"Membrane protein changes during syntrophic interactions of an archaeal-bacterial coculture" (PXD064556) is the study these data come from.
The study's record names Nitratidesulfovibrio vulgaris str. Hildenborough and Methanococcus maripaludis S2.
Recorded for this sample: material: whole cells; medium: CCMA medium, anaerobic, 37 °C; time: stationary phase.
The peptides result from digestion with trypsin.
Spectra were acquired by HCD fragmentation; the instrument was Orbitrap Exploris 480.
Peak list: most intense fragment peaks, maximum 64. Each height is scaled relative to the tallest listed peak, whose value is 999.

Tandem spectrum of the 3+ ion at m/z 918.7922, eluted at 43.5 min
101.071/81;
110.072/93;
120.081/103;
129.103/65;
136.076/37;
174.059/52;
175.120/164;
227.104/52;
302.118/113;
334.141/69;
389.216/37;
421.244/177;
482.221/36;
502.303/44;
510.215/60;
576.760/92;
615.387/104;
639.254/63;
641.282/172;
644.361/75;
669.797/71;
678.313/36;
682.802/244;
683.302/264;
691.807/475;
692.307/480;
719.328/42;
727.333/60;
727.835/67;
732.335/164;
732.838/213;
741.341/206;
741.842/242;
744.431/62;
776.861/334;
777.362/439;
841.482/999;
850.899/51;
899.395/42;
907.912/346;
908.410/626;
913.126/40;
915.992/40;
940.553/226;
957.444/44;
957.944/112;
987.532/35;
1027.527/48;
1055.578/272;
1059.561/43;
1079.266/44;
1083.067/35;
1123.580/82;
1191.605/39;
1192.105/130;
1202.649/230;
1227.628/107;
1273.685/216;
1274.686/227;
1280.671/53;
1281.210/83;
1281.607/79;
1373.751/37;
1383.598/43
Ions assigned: 175.120: y1 +R | 389.216: y3 +VD | 502.303: y4 +L | 615.387: y5 +L | 744.431: y6 +E | 841.482: y7 +P | 421.244: y7^2 | 940.553: y8 +V | 1055.578: y9 +D | 1202.649: y10 +F | 1273.685: y11 +A | 1191.605: y20^2 | 174.059: b1 +[+42.0106]-M | 302.118: b2 +Q | 510.215: b4 +AH | 639.254: b5 +E | 576.760: b9^2 | 641.282: b10^2 +E | 691.807: b11^2 +T | 741.341: b12^2 +V | 776.861: b13^2 +A | 907.912: b15^2 +FD | 957.444: b16^2 +V | 682.802: b11-H2O^2 | 732.335: b12-H2O^2 | 899.395: b15-NH3^2 | 482.221: a4 | 227.104: internal PE | 334.141: internal AFD | 101.071: immonium Q | 110.072: immonium H | 120.081: immonium F | 683.302: b11-H2O^2 isotope | 692.307: b11^2 isotope | 732.838: b12-H2O^2 isotope | 741.842: b12^2 isotope | 777.362: b13^2 isotope | 908.410: b15^2 isotope | 1274.686: y11 isotope
Candidate: [+42.0106]-MQAHELREDETVAFDVPELLVDR
Confidence: near certain, 99%
Alternative assignments: none close
PTMs: acetylation on the N-terminus | Molecular formula: C119H188N32O41S | Precursor mass error: +7.9 ppm | Explained intensity: 84% | Bonds covered: 18 of 22 | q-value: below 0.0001 | Taxon: Nitratidesulfovibrio vulgaris | Order not fixed by the main ion series: L6-D9, V21-D22